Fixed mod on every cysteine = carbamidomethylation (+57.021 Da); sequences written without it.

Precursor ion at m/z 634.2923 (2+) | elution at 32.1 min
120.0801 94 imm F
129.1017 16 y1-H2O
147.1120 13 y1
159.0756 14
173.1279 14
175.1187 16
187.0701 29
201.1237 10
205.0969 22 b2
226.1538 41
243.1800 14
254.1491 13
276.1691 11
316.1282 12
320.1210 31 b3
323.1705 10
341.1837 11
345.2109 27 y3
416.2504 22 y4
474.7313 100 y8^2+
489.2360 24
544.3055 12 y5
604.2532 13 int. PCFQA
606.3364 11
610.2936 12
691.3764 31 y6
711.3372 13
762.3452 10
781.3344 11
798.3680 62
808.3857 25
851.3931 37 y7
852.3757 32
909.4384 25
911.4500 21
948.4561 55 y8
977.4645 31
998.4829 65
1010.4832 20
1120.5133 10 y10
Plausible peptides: {"FGDPCFQAPTK": "99%"}
Modifications: only the fixed ones | Molecular formula: C57H82N14O17S | Precursor error: -0.2 ppm | Intensity explained: 46% | Bond coverage: 9 of 10 | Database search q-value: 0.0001 | Precursor neutral mass: 1266.570 Da

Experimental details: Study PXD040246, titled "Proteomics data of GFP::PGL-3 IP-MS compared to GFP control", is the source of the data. Organism(s): Caenorhabditis elegans. Sample details: material: embryos; treatment: heat stress (26 °C); extract: GFP-Trap immunoprecipitation. Protease used: trypsin. Spectra from Orbitrap Exploris 480, fragmentation method HCD.